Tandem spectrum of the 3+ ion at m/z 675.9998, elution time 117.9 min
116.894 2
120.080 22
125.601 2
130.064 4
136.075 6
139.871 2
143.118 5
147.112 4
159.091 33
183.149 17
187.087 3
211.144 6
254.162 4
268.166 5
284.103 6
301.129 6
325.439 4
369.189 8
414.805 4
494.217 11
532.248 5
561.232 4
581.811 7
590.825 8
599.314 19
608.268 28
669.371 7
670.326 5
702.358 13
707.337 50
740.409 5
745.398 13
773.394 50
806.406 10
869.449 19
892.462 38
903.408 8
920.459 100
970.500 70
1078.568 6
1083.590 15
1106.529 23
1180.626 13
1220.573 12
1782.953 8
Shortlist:
  RPDYIGAFWNVVNW[Dioxidation]EK	0.90
Modified residues: dioxidation on W14
Molecular formula: C95H132N24O26
Monoisotopic mass: 2024.9745 Da
Error: +1.5 ppm
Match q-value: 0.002
Taxon: Staphylococcus aureus
Neutral mass: 2024.978 Da
Peak annotations:
- imm(F), 120.080
- imm(Y), 136.075
- y1+, 147.112
- imm(W), 159.091
- b2+, 254.162
- WN internal, 301.129
- b3+, 369.189
- y3+, 494.217
- b4+, 532.248
- VNW[Dioxidation]E internal, 561.232
- y4+, 608.268
- precursor-NH3+++, 670.326
- b6+, 702.358
- y5+, 707.337
- a7+, 745.398
- b7+, 773.394
- y6+, 806.406
- a8+, 892.462
- y7-NH3+, 903.408
- b8+, 920.459
- b9+, 1106.529
- b10+, 1220.573

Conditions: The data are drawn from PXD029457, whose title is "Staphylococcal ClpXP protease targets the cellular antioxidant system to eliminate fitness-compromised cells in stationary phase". Sample: Staphylococcus aureus. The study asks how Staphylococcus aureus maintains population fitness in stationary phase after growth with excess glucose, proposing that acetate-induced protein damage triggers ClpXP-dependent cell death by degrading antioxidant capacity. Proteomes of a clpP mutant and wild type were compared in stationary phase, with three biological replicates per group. Proteolysis: trypsin. Recorded on Orbitrap Fusion Lumos.